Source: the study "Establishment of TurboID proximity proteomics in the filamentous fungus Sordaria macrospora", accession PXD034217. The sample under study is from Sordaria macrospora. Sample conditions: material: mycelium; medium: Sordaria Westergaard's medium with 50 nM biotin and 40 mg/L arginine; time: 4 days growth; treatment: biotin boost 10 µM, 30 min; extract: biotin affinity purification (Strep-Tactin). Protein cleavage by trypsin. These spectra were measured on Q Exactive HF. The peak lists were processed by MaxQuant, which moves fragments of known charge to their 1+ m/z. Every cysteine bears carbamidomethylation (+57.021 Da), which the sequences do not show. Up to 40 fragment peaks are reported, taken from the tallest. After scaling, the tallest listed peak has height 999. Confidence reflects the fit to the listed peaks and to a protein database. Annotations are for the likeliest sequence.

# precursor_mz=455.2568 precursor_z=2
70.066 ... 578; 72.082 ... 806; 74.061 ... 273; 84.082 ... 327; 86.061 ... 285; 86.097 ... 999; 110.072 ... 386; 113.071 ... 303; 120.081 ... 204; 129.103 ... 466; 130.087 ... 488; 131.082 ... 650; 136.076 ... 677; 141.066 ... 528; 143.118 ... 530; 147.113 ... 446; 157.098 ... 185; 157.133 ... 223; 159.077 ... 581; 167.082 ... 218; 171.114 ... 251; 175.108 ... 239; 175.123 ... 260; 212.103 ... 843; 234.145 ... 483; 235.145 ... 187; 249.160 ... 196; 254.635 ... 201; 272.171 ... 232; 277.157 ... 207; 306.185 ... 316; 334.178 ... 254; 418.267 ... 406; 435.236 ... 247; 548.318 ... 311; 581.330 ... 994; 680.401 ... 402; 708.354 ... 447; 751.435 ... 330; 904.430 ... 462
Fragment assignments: [(147.113, "y1"), (234.145, "y2"), (418.267, "y4"), (581.330, "y5"), (680.401, "y6"), (751.435, "y7"), (159.077, "b2"), (129.103, "y1-H2O"), (130.087, "y1-NH3"), (141.066, "b2-H2O"), (212.103, "b3-H2O"), (131.082, "a2"), (143.118, "internal-AV-CO"), (171.114, "internal-AV"), (249.160, "internal-YL-CO"), (277.157, "internal-YL"), (334.178, "internal-AVY"), (72.082, "immonium V"), (74.061, "immonium T"), (84.082, "immonium K-NH3"), (86.097, "immonium L/I"), (136.076, "immonium Y")]
Candidate: GTAVYLASK
Confidence in the match: secure, 99%
Chemical formula: C41H68N10O13; Calculated monoisotopic mass: 908.4967 Da; Precursor error: +2.5 ppm; Protein's organism: Sordaria macrospora